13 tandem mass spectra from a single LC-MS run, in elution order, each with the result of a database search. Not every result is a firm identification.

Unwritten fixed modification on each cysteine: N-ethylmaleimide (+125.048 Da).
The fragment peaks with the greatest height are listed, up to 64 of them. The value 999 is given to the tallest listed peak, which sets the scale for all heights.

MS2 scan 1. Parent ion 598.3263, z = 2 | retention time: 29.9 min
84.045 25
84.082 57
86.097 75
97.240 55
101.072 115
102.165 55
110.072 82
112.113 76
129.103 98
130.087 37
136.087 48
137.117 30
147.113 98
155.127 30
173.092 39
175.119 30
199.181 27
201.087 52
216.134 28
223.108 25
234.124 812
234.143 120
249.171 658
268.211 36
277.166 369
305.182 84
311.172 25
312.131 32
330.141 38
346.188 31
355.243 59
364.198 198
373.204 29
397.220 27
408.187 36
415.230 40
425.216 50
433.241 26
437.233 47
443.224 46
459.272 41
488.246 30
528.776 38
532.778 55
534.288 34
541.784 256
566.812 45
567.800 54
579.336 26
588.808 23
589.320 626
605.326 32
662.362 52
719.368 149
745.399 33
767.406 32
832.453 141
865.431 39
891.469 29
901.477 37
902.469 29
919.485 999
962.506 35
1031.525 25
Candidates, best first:
#1 [+26.0157]-IHSINATQASK (prob. 75%)
Assigned peaks:
84.045  imm. Q-17
84.082  imm. K-17
86.097  imm. L/I
101.072  imm. Q
110.072  imm. H
112.113  a1
129.103  y1-18
130.087  y1-17
147.113  y1
173.092  int. AT
216.134  y2-18
234.143  y2
249.171  a2
277.166  b2
305.182  y3
346.188  b3-18
364.198  b3
373.204  b7-18^2
415.230  y4-18
433.241  y4
437.233  b8-18^2
459.272  b4-18
528.776  y10^2
534.288  y5
589.320  p-18^2
605.326  y6
662.362  b6
719.368  y7
745.399  b7-18
832.453  y8
891.469  b8
901.477  y9-18
919.485  y9
962.506  b9
1031.525  b10-18

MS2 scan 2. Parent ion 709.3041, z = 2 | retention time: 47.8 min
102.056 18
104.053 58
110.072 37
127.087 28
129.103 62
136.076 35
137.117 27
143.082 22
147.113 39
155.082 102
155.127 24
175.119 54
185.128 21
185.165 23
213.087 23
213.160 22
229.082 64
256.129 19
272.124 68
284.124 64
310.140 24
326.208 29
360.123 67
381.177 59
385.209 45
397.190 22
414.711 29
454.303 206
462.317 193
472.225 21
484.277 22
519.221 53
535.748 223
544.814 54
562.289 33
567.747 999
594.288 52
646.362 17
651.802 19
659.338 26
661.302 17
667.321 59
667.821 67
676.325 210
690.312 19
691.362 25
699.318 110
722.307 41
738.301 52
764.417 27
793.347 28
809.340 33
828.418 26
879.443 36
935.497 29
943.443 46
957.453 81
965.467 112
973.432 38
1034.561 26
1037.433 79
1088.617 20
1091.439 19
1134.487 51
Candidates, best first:
#1 [+26.0157]-AGEPPM[+15.9949]AGGGMGMGR (prob. 20%)
#2 [+26.0157]-AGEPPMAGGGM[+15.9949]GMGR (prob. 10%)
#3 [+26.0157]-AGEPPMAGGGMGM[+15.9949]GR (prob. 10%)
Assigned peaks (best match):
102.056  imm. E
104.053  imm. M
127.087  a2
155.082  b2
175.119  y1
256.129  a3
284.124  b3
381.177  b4
519.221  y11^2
535.748  y12-64^2
567.747  y12^2
722.307  y8
793.347  y9
973.432  y11-64
1037.433  y11
1134.487  y12

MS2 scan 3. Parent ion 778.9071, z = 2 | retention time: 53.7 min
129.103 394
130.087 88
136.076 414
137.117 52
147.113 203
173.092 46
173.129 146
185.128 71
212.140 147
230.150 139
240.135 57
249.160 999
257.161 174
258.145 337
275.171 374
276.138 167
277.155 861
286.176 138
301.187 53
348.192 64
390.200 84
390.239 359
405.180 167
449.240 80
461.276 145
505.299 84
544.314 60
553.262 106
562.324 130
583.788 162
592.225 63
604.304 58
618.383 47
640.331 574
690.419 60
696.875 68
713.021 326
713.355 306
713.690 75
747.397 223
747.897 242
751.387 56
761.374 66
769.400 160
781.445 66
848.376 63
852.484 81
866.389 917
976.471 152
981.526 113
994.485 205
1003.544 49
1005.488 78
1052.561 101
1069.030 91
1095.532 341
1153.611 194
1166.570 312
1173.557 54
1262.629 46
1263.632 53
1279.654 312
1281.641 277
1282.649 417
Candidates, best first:
#1 YILATKPSEYDQK at M+1 (prob. 99%)
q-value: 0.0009 | Residues the ladder does not order: P7-E9
Assigned peaks:
129.103  y1-18
130.087  y1-17
136.076  imm. Y
147.113  y1
173.092  int. AT
185.128  int. LA
212.140  int. TK-18
230.150  int. TK
249.160  a2
257.161  y2-18
258.145  y2-17
275.171  y2
277.155  b2
286.176  int. LAT
301.187  int. ATK
390.200  y3
390.239  b3
461.276  b4
544.314  b5-18
553.262  y4
562.324  b5
583.788  y10^2
592.225  int. PSEYD
640.331  y11^2
690.419  b6
696.875  y12^2
769.400  p-18^2
848.376  y7-18
866.389  y7
976.471  y8-18
994.485  y8
1003.544  b9
1095.532  y9
1166.570  y10
1262.629  y11-17
1263.632  b11-18
1279.654  y11
1281.641  b11
1282.649  b11+i

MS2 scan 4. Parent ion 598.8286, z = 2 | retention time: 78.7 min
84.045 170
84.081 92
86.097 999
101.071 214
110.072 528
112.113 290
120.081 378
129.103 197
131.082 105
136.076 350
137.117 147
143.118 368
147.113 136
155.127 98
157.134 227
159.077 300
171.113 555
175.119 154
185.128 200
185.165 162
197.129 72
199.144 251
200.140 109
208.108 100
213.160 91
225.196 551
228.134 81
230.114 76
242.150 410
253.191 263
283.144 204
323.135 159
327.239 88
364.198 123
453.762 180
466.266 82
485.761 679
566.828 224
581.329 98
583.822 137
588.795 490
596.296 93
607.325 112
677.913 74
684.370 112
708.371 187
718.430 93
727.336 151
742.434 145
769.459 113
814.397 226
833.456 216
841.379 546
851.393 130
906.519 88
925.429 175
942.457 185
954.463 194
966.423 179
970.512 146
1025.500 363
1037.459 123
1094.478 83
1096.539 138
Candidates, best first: unidentified

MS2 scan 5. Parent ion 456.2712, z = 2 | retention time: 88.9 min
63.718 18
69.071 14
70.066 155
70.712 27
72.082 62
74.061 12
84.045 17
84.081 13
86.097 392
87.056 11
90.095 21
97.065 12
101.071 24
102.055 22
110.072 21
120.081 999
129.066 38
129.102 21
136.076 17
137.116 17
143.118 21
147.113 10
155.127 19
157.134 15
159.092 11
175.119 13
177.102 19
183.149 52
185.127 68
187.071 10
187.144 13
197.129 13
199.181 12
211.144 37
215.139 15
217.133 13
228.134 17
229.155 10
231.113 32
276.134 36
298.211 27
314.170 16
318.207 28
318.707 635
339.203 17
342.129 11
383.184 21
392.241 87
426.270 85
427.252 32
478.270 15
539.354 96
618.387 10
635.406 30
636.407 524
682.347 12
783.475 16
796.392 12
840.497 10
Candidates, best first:
#1 AGFPLQLR[+10.0083] (prob. 99%)
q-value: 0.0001 | Residues the ladder does not order: none
Assigned peaks:
70.066  imm. P
84.045  imm. Q-17
86.097  imm. L/I
101.071  a2
120.081  imm. F
129.066  b2
183.149  int. PL-28
185.127  y1
211.144  int. PL
276.134  b3
298.211  y2
318.707  y5^2
339.203  int. PLQ
392.241  y6^2
426.270  y3
539.354  y4
636.407  y5
783.475  y6
840.497  y7

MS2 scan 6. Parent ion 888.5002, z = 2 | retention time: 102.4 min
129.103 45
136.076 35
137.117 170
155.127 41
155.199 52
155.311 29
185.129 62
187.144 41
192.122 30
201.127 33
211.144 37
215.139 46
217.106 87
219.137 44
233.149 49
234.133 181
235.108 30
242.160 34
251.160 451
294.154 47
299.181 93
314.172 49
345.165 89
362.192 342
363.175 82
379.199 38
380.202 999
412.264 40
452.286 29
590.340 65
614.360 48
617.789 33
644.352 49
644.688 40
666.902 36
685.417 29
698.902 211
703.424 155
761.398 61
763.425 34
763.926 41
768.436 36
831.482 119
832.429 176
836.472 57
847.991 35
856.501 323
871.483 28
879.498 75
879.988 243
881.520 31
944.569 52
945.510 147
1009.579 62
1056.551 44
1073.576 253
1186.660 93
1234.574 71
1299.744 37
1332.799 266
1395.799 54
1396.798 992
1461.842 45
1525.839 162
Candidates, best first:
#1 NK[+8.0142]EPLIQIAM[+15.9949]TTLGSK[+8.0142] (prob. 99%)
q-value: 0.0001 | Residues the ladder does not order: N1-K2
Assigned peaks:
137.117  y1-18
155.127  y1
185.129  int. IA
187.144  int. TL-28
211.144  int. PL
215.139  int. TL
233.149  b2-18
234.133  b2-17
242.160  y2
251.160  b2
299.181  y3
362.192  b3-18
363.175  b3-17
380.202  b3
412.264  y4
452.286  int. PLIQ
590.340  b5
614.360  y6
666.902  y13-64^2
685.417  b6-18
698.902  y13^2
703.424  b6
761.398  y7
763.425  y14^2
763.926  y14^2+i
768.436  y8-64
831.482  b7
832.429  y8
856.501  p-64^2
879.498  p-18^2
879.988  p-17^2
881.520  y9-64
944.569  b8
945.510  y9
1009.579  y10-64
1056.551  y10-17
1073.576  y10
1186.660  y11
1299.744  y12
1332.799  y13-64
1396.798  y13
1461.842  y14-64
1525.839  y14

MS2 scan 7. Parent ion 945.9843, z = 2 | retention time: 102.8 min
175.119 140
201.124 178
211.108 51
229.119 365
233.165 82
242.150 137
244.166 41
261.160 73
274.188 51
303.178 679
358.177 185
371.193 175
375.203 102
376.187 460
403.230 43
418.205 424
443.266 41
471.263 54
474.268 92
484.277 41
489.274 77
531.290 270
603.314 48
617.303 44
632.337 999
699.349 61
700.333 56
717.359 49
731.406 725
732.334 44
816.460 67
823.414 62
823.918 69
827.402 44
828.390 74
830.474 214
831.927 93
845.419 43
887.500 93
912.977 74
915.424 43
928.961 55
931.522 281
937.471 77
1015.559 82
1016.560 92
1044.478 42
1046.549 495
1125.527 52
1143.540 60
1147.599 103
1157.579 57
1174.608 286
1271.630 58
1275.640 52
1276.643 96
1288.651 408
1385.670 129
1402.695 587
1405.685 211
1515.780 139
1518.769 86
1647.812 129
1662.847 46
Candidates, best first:
#1 IQEIEEMQAQTIAEVR at M+3 (prob. 80%)
#2 IQEIEEMQ[+0.9840]AQTIAEVR at M+2 (prob. 5%)
Assigned peaks (best match):
175.119  y1
242.150  b2
274.188  y2
371.193  b3
403.230  y3
474.268  y4
484.277  b4
816.460  y7
887.500  y8
1015.559  y9
1016.560  y9+i
1275.640  y11
1276.643  y11+i

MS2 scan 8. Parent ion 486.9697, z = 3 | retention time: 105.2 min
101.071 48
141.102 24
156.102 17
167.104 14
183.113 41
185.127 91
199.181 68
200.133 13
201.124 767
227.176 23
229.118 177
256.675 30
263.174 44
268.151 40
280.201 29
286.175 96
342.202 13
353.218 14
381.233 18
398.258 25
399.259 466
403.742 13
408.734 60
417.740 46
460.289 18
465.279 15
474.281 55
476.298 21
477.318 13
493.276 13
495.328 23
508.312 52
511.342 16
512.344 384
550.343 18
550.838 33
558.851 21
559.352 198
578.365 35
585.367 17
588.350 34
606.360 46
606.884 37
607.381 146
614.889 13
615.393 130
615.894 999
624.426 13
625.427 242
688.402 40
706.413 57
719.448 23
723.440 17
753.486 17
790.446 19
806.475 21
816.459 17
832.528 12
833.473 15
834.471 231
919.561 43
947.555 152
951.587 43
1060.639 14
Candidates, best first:
#1 DLLR[+10.0083]PTQLIITR[+10.0083] (prob. 99%)
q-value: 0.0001 | Residues the ladder does not order: D1-L2, P5-T6
Assigned peaks:
101.071  imm. Q
185.127  y1
199.181  int. LL-28
200.133  y3^2
201.124  a2
227.176  int. LL
229.118  b2
256.675  y4^2
280.201  int. LR[+10.0083]
286.175  y2
342.202  b3
399.259  y3
408.734  b7-18^2
417.740  b7^2
465.279  b8-18^2
474.281  b8^2
476.298  y8^2
493.276  int. R[+10.0083]PTQ
508.312  b4
512.344  y4
550.343  y9-18^2
550.838  y9-17^2
559.352  y9^2
578.365  b10-18^2
606.884  y10-18^2
607.381  y10-17^2
615.894  y10^2
625.427  y5
688.402  b6-18
706.413  b6
753.486  y6
806.475  a7
816.459  b7-18
834.471  b7
919.561  a8
947.555  b8
951.587  y8
1060.639  b9

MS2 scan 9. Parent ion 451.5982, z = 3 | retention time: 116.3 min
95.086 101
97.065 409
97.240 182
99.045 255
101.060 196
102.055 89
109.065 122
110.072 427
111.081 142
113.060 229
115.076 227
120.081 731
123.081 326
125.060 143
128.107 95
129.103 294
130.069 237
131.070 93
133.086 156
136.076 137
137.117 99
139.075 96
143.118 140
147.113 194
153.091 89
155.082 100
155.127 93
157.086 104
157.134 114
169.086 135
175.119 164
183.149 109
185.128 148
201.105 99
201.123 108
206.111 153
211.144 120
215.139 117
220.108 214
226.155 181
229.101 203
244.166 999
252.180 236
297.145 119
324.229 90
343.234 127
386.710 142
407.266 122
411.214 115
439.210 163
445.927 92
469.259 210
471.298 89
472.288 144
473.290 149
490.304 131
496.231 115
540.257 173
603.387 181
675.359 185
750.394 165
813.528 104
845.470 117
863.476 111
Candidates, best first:
#1 [+26.0157]-AGFHTPLLFVPK (prob. 85%)
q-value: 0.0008 | Residues the ladder does not order: A1-G2, F3-H4, P6-L7
Assigned peaks:
110.072  imm. H
120.081  imm. F
129.103  y1-18
147.113  y1
155.082  b2
220.108  b4^2
226.155  y2-18
244.166  y2
324.229  int. PLL
343.234  y3
407.266  y7^2
411.214  a4
439.210  b4
471.298  int. PLLF
490.304  y4
540.257  b5
603.387  y5
750.394  b7
813.528  y7
845.470  b8-18
863.476  b8

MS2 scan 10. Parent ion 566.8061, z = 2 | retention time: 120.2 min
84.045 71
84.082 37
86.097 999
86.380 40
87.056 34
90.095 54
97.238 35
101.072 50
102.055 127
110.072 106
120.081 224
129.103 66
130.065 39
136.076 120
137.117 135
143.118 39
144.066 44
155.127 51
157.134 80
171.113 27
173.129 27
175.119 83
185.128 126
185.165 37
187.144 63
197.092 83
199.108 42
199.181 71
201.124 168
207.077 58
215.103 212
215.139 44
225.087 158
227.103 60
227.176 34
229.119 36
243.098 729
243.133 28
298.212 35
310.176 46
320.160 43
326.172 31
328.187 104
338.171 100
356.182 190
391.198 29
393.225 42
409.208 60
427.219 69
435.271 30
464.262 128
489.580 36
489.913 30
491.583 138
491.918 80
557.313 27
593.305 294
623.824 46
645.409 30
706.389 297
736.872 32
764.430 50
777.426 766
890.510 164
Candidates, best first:
#1 [+42.0106]-EAIAIEAFAR (prob. 65%)
Assigned peaks:
84.045  imm. E-18
86.097  imm. L/I
102.055  imm. E
120.081  imm. F
144.066  a1
157.134  int. AI-28
175.119  y1
185.128  int. AI
215.103  a2
215.139  int. IE-28
225.087  b2-18
243.098  b2
243.133  int. IE
298.212  int. IAI
328.187  a3
338.171  b3-18
356.182  b3
393.225  y3
409.208  b4-18
427.219  b4
464.262  y4
593.305  y5
706.389  y6
777.426  y7
890.510  y8

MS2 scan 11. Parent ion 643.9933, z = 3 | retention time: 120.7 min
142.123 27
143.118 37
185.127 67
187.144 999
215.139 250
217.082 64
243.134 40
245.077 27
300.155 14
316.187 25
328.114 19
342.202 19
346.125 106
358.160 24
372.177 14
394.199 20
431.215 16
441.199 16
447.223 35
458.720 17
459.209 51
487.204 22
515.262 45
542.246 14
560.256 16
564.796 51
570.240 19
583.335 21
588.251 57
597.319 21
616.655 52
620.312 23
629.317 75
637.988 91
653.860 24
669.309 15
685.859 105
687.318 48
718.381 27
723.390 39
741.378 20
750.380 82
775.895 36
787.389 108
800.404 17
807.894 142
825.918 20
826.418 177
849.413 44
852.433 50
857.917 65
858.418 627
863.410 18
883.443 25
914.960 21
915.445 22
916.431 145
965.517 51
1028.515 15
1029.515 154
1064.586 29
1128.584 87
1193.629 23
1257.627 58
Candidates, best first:
#1 TLTDELEVIEGM[+15.9949]K[+8.0142]FDR[+10.0083] (prob. 99%)
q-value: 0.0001 | Residues the ladder does not order: G11-M12
Assigned peaks:
185.127  y1
187.144  a2
215.139  b2
217.082  int. TD
243.134  int. EL
245.077  int. DE
300.155  y2
316.187  b3
328.114  int. TDE-18
342.202  int. LEV
346.125  int. TDE
358.160  int. DEL
372.177  int. ELE
394.199  y6^2
431.215  b4
447.223  y3
458.720  y7^2
459.209  int. LTDE
487.204  int. DELE
515.262  y8^2
542.246  b5-18
560.256  b5
564.796  y9^2
583.335  y4
597.319  y10-64^2
620.312  y10-18^2
629.317  y10^2
637.988  p-18^3
653.860  y11-64^2
685.859  y11^2
718.381  y12-64^2
723.390  y6-64
741.378  y12-18^2
750.380  y12^2
775.895  y13-64^2
787.389  y6
807.894  y13^2
826.418  y14-64^2
849.413  y14-18^2
852.433  y7-64
858.418  y14^2
883.443  b8-18
914.960  y15^2
916.431  y7
965.517  y8-64
1029.515  y8
1064.586  y9-64
1128.584  y9
1193.629  y10-64
1257.627  y10

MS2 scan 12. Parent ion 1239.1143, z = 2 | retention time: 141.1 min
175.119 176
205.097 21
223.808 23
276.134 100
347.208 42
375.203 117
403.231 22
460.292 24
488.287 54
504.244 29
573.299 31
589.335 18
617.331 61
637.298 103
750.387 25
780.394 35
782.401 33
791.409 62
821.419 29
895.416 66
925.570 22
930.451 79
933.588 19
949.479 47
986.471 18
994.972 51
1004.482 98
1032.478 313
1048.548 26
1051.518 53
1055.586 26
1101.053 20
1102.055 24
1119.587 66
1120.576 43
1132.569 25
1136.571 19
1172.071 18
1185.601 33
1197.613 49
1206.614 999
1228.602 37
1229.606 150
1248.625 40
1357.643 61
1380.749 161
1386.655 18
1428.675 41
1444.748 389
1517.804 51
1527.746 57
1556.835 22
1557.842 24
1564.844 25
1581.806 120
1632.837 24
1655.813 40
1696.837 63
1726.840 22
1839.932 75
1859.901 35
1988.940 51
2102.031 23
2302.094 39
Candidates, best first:
#1 GFAVIEYDHPVEAVQAISM[+15.9949]LDR at M+1 (prob. 99%)
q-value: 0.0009 | Residues the ladder does not order: G1-F2, P10-V11, S18-M19, L20-D21
Assigned peaks:
175.119  y1
205.097  b2
276.134  b3
347.208  a4
375.203  b4
403.231  y3
460.292  a5
488.287  b5
573.299  y5-64
589.335  a6
617.331  b6
637.298  y5
750.387  y6
780.394  b7
782.401  y14-18^2
791.409  y14^2
821.419  y7
895.416  b8
930.451  y16^2
949.479  y8
994.972  y17^2
1004.482  a9
1032.478  b9
1048.548  y9
1051.518  y18^2
1055.586  y10-64
1101.053  y19^2
1119.587  y10
1136.571  y20^2
1206.614  p-64^2
1228.602  b11
1229.606  p-18^2
1248.625  y11
1357.643  b12
1380.749  y13-64
1428.675  b13
1444.748  y13
1517.804  y14-64
1527.746  b14
1581.806  y14
1632.837  y15-64
1655.813  b15
1696.837  y15
1726.840  b16
1839.932  b17
1859.901  y16
1988.940  y17
2102.031  y18
2302.094  b21

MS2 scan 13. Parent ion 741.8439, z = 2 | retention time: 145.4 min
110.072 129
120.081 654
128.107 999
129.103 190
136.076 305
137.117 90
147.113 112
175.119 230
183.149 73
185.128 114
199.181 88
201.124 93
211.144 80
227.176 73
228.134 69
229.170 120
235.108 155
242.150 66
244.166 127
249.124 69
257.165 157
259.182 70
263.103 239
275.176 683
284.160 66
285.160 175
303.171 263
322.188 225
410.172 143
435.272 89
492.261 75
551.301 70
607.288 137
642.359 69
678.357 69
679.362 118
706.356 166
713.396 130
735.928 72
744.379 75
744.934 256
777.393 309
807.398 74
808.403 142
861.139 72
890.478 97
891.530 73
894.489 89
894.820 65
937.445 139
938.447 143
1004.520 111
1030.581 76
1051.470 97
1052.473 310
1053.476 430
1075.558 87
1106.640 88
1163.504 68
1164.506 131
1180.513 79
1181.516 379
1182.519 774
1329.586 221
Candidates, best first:
#1 [+42.0106]-LFEDEEQDLFR (prob. 65%)
Assigned peaks:
120.081  imm. F
128.107  a1
175.119  y1
275.176  a2
285.160  b2-18
303.171  b2
322.188  y2
435.272  y3
678.357  y5
807.398  y6
1051.470  y8
1180.513  y9

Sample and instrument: Material from Drosophila melanogaster was analysed. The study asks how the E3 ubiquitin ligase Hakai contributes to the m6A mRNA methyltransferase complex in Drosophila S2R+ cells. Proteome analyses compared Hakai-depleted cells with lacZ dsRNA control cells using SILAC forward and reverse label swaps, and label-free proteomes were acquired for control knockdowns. Sample conditions: strain: S2R+; material: cells; silac mix: Hakai knockdown (heavy) vs lacZ control knockdown (light), forward. The protease used was trypsin. Acquired on Q Exactive Plus with HCD.